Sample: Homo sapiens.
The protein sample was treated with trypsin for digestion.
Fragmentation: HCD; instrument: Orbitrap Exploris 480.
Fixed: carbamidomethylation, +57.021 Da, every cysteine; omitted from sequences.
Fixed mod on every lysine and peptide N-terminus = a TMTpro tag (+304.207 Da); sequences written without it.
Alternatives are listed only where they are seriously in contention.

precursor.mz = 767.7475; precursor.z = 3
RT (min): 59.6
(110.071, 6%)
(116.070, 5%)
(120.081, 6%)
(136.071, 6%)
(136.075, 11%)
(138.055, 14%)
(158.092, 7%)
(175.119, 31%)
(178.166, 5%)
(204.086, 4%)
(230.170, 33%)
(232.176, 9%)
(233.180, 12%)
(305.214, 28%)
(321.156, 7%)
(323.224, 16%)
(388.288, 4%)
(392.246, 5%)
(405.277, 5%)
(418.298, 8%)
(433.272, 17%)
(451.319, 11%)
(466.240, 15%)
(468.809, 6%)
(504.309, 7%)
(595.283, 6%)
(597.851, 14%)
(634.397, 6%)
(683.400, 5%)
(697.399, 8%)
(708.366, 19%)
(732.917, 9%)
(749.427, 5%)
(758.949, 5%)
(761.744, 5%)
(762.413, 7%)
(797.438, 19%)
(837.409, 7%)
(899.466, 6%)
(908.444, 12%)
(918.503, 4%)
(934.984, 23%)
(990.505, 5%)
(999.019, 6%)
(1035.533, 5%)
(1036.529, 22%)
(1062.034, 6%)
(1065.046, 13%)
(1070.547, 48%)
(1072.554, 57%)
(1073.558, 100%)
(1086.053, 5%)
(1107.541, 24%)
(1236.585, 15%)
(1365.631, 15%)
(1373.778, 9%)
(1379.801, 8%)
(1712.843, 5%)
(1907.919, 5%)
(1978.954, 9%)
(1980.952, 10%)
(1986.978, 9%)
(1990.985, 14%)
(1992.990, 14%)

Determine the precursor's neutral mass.
2300.221 Da [(m/z − 1.00728) × 3].

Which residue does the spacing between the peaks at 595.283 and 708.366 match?
That is a gap of 113.083, so it matches leucine or isoleucine (L/I) (residue mass 113.084).

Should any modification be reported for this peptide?
None to report.

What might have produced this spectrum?
QAKEEAQAEIEQYR - confident, 99%

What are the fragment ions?
136.075 immonium Y, 158.092 y1-NH3, 175.119 y1, 305.214 cleaved tag, 321.156 y2-NH3, 405.277 a1, 433.272 b1, 466.240 y3, 468.809 b3++, 504.309 b2, 595.283 y4, 597.851 b5++, 697.399 b7++, 708.366 y5, 732.917 b8++, 761.744 parent-H2O+++, 797.438 b9++, 837.409 y6, 899.466 y12++, 908.444 y7, 918.503 b11++, 934.984 y13++, 1107.541 y9, 1236.585 y10, 1365.631 y11

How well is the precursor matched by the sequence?
The calculated m/z comes out at 767.7492, for an error of -2.2 ppm.

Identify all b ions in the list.
b1, b2, b3, b5, b7, b8, b9 and b11.

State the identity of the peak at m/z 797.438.
m/z 797.438: b9++, the first 9 residues (QAKEEAQAE), charge 2+.

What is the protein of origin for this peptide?
V-type proton ATPase subunit G 1 (ATP6V1G1, O75348), residues 35 to 48.